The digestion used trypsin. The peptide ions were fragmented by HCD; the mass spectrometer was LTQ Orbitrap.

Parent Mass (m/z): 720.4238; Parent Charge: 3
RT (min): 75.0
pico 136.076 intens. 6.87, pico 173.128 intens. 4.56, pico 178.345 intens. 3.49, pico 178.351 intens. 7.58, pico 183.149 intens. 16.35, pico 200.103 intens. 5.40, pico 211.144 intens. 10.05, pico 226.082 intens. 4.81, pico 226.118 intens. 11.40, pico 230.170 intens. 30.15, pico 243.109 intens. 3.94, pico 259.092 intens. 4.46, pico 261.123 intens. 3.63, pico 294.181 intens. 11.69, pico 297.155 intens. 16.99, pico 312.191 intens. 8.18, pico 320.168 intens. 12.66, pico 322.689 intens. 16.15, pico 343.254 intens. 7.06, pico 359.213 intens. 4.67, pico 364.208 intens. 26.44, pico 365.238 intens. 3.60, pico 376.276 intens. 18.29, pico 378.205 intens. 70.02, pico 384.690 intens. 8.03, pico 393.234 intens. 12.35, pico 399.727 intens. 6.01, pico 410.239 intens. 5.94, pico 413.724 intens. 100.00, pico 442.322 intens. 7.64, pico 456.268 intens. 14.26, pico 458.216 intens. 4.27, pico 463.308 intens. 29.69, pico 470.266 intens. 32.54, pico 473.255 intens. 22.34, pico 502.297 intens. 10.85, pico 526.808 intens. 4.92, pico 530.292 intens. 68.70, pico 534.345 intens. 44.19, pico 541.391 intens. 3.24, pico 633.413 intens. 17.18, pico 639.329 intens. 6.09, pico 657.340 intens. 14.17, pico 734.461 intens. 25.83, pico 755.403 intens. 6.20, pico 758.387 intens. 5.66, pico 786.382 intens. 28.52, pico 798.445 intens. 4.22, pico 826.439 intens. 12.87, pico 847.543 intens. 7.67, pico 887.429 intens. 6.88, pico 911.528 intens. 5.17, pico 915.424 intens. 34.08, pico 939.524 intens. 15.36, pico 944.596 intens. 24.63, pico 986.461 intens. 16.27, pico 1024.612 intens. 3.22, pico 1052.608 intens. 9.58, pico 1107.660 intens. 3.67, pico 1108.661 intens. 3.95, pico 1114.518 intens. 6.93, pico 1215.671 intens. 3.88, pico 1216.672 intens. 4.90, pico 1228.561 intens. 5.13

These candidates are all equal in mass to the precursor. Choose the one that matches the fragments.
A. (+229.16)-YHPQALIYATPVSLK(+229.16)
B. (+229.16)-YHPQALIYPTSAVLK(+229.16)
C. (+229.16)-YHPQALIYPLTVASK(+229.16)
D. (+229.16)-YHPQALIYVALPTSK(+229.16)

Option C, (+229.16)-YHPQALIYPLTVASK(+229.16).

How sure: almost certain
Ions assigned:
- 136.076: Y immonium
- 183.149: int PL-CO
- 200.103: int QA
- 211.144: int PL
- 226.118: int PQ
- 230.170: cleaved tag
- 261.123: int YP
- 294.181: int PLT-H2O
- 297.155: int PQA
- 312.191: int PLT
- 365.238: a(1)
- 376.276: y(1)
- 378.205: b(4)²⁺
- 393.234: b(1)
- 410.239: int PQAL
- 413.724: b(5)²⁺
- 463.308: y(2)
- 470.266: b(6)²⁺
- 502.297: a(2)
- 526.808: b(7)²⁺
- 530.292: b(2)
- 534.345: y(3)
- 633.413: y(4)
- 734.461: y(5)
- 755.403: b(4)
- 798.445: a(5)
- 826.439: b(5)
- 847.543: y(6)
- 911.528: a(6)
- 939.524: b(6)
- 944.596: y(7)
- 1024.612: a(7)
- 1052.608: b(7)
- 1107.660: y(8)
- 1108.661: y(8) M+1
- 1215.671: b(8)
- 1216.672: b(8) M+1